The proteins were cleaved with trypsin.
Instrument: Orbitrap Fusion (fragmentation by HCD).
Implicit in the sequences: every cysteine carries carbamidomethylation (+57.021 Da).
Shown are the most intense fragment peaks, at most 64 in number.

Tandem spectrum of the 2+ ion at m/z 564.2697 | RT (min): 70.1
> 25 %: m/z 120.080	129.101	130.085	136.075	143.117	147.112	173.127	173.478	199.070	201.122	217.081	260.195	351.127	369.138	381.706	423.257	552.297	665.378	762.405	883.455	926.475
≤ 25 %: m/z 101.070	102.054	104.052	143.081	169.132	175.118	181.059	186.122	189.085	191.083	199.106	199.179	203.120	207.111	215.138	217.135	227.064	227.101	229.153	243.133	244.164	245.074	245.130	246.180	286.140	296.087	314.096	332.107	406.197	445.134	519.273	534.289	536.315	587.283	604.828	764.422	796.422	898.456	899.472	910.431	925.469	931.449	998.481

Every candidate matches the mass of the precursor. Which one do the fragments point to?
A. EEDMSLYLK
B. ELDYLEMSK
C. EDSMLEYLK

Candidate C. Matching b and y ions: 4 for A, 3 for B and 10 for C.

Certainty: very high
Annotation:
147.112  y1
260.195  y2
423.257  y3
552.297  y4
665.378  y5
796.422  y6
883.455  y7
998.481  y8
245.074  b2
332.107  b3
129.101  y1-H2O
130.085  y1-NH3
534.289  y4-H2O
227.064  b2-H2O
314.096  b3-H2O
445.134  b4-H2O
102.054  a1
217.081  a2
215.138  internal LE-CO
217.135  internal ML-CO
243.133  internal LE
245.130  internal ML
406.197  internal LEY
519.273  internal LEYL
104.052  Imm-M
136.075  Imm-Y